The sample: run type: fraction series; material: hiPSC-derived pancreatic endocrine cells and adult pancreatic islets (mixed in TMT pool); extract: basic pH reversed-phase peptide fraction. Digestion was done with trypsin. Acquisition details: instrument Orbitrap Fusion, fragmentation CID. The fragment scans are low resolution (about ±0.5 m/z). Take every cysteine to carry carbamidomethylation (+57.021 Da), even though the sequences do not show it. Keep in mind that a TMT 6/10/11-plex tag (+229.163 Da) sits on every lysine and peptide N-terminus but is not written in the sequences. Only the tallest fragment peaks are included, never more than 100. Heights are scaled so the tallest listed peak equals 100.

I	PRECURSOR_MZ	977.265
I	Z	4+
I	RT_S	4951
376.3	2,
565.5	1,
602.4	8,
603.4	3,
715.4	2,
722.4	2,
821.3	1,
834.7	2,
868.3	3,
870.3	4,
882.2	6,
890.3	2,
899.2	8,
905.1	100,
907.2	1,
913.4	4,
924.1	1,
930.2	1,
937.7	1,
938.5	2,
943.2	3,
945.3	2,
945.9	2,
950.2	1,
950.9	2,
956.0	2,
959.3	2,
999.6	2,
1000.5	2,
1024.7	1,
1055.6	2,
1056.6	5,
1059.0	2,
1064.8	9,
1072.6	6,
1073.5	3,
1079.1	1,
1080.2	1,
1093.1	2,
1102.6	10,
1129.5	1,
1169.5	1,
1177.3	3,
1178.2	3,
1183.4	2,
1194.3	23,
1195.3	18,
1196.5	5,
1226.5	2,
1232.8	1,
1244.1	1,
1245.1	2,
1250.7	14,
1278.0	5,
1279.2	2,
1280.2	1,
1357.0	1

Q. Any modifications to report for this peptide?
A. No, nothing to report.

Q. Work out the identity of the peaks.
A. 905.1 is y18+++, 1194.3 is b8, 1195.3 is b8 iso1, 1250.7 is y16++, 1102.6 is b23+++, 1064.8 is b22+++, 602.4 is y3, 882.2 is b11++, 943.2 is y19+++, 603.4 is y3 iso1, 1055.6 is y5-NH3

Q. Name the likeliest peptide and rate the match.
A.
- EANNYEEDPNKPTSWTENQAGKIPEK | almost certain, 99%

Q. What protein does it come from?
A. Secretogranin-3 (SCG3, Q8WXD2), residues 204 to 229.